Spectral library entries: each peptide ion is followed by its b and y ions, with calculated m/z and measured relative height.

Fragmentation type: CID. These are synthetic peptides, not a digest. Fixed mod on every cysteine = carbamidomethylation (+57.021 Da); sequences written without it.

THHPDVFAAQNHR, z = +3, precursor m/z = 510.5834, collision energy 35
239.114,180 b2 / 312.178,20 y2 / 313.162,30 y5++ / 344.164,10 b6++ / 348.680,30 y6++ / 376.173,70 b3 /
417.698,70 b7++ / 422.215,30 y7++ / 426.221,50 y3 / 453.217,110 b8++ / 471.749,50 y8++ / 488.735,50 b9++ /
552.765,20 b10++ / 554.279,60 y4 / 577.789,250 y10++ / 588.253,20 b5 / 625.316,70 y5 / 646.318,999 y11++ /
678.316,20 b12++ / 687.321,40 b6 / 696.354,50 y6 / 834.389,20 b7 / 843.422,20 y7 / 905.426,10 b8 /
1057.517,30 y9

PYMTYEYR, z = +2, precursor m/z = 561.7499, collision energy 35
261.123,320 b2 / 338.182,220 y2 / 392.164,120 b3 / 467.225,70 y3 / 493.212,80 b4 / 630.288,190 y4 /
656.275,20 b5 / 731.336,440 y5 / 785.317,110 b6 / 862.376,999 y6 / 1025.440,170 y7

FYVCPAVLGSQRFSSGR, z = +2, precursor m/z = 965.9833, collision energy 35
311.139,807 b2 / 319.172,77 y3 / 406.204,192 y4 / 410.207,384 b3 / 547.789,154 y10++ / 553.273,692 y5 /
570.238,230 b4 / 597.323,115 y11++ / 632.841,77 y12++ / 667.291,192 b5 / 681.368,999 y13++ / 689.850,115 b12++ /
709.374,115 y6 / 738.328,423 b6 / 761.383,960 y14++ / 763.385,77 b13++ / 806.901,154 b14++ / 810.917,960 y15++ /
837.433,500 y7 / 850.417,115 b15++ / 878.927,115 b16++ / 892.449,692 y16++ / 924.465,807 y8 / 950.480,845 b8 /
981.486,269 y9 / 1007.502,77 b9 / 1094.570,384 y10 / 1193.639,115 y11 / 1222.593,77 b11 / 1264.676,115 y12 /
1361.728,692 y13 / 1378.694,538 b12 / 1521.759,192 y14 / 1525.762,230 b13 / 1612.794,154 b14 / 1699.826,77 b15 /
1756.848,423 b16 / 1783.891,38 y16

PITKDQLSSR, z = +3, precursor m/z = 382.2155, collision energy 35
175.119,10 y1 / 211.144,120 b2 / 262.151,30 y2 / 278.160,60 b5++ / 312.192,20 b3 / 342.190,10 b6++ /
349.183,200 y3 / 398.732,20 b7++ / 417.227,30 y7++ / 440.287,10 b4 / 462.267,90 y4 / 467.751,999 y8++ /
524.293,549 y9++ / 555.314,10 b5 / 590.326,40 y5 / 705.353,110 y6

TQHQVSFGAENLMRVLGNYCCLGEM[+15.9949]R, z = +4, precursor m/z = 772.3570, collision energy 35
311.155,20 y5++ / 322.154,90 y2 / 341.169,10 b6++ / 391.170,60 y6++ / 414.704,10 b7++ / 451.197,110 y3 /
471.186,120 y7++ / 478.733,40 b9++ / 495.231,40 b4 / 508.218,669 y4 / 533.928,330 b14+++ / 543.254,60 b10++ /
548.587,10 y13+++ / 552.717,180 y8++ / 566.951,70 b15+++ / 592.267,40 y14+++ / 594.299,20 b5 / 600.276,70 b11++ /
604.646,80 b16+++ / 609.739,170 y9++ / 621.302,240 y5 / 623.653,80 b17+++ / 629.961,90 y15+++ / 638.249,300 y10++ /
656.818,190 b12++ / 661.667,50 b18+++ / 667.976,20 y16+++ / 681.331,20 b6 / 694.791,70 y11++ / 710.990,140 y17+++ /
716.021,799 b19+++ / 722.338,60 b13++ / 734.669,40 y18+++ / 744.326,50 y12++ / 753.676,220 y19+++ / 781.333,290 y6 /
800.388,150 b14++ / 802.699,20 y20+++ / 822.709,230 b21+++ / 828.400,60 b7 / 831.710,30 y21+++ / 849.923,519 b15++ /
860.403,190 b22+++ / 864.732,40 y22+++ / 879.410,190 b23+++ / 885.421,30 b8 / 887.896,260 y14++ / 906.465,999 b16++ /
907.419,480 y23+++ / 922.425,140 b24+++ / 934.975,400 b17++ / 941.364,360 y7 / 944.438,110 y15++ / 953.105,100 y24+++ /
956.458,60 b9 / 971.436,130 b25+++ / 991.997,500 b18++ / 1001.460,140 y16++ / 1065.981,60 y17++ / 1073.529,350 b19++ /
1085.501,20 b10 / 1101.500,20 y18++ / 1104.427,40 y8 / 1130.010,40 y19++ / 1153.544,90 b20++ / 1199.544,10 b11 /
1233.559,70 b21++ / 1247.061,10 y21++ / 1275.491,90 y10 / 1290.101,20 b22++

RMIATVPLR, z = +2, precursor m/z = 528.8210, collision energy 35
175.119,470 y1 / 236.639,10 b4++ / 242.666,30 y4++ / 288.203,70 y2 / 293.190,10 y5++ / 328.708,10 y6++ /
385.256,250 y3 / 401.233,50 b3 / 441.765,10 b8++ / 450.770,10 y8++ / 472.270,70 b4 / 484.324,110 y4 /
573.318,90 b5 / 585.372,130 y5 / 656.409,270 y6 / 672.386,999 b6 / 769.439,390 b7 / 882.523,879 b8 /
900.534,649 y8

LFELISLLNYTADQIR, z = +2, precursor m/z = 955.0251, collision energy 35
288.203,40 y2 / 390.202,70 b3 / 416.262,110 y3 / 503.286,120 b4 / 531.289,410 y4 / 602.326,410 y5 /
616.370,130 b5 / 703.403,629 b6 / 760.428,30 y13++ / 816.487,250 b7 / 824.949,50 y14++ / 866.437,400 y7 /
898.483,70 y15++ / 929.571,380 b8 / 980.480,999 y8 / 1043.614,120 b9 / 1093.564,779 y9 / 1206.648,519 y10 /
1293.680,629 y11 / 1307.725,220 b11 / 1378.762,180 b12 / 1406.764,100 y12 / 1493.789,70 b13 / 1519.848,20 y13 /
1621.847,140 b14 / 1648.891,10 y14 / 1734.931,340 b15

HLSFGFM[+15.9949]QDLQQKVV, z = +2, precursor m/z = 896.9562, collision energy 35
338.182,40 b3 / 345.250,40 y3 / 415.243,40 y7++ / 473.308,80 y4 / 482.721,20 b8++ / 485.251,30 b4 /
540.234,50 b9++ / 542.272,30 b5 / 552.790,70 y9++ / 596.776,40 b10++ / 601.367,20 y5 / 626.324,30 y10++ /
654.834,20 y11++ / 660.806,60 b11++ / 689.341,90 b6 / 714.451,120 y6 / 724.835,100 b12++ / 728.369,40 y12++ /
771.885,50 y13++ / 788.882,140 b13++ / 828.427,20 y14++ / 829.478,310 y7 / 836.376,90 b7 / 838.417,999 b14++ /
957.536,20 y8 / 964.435,70 b8 / 1079.462,210 b9 / 1104.572,40 y9 / 1192.546,180 b10 / 1251.640,30 y10 /
1308.662,50 y11 / 1320.604,230 b11 / 1448.663,150 b12 / 1455.730,30 y12 / 1542.762,290 y13 / 1655.846,20 y14

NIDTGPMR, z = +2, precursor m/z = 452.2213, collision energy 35
175.119,20 y1 / 228.134,340 b2 / 230.620,10 y4++ / 338.658,20 y6++ / 343.161,70 b3 / 395.200,70 y7++ /
403.212,70 y3 / 444.209,480 b4 / 460.234,100 y4 / 501.230,20 b5 / 561.281,110 y5 / 676.308,999 y6 /
729.324,20 b7 / 789.392,30 y7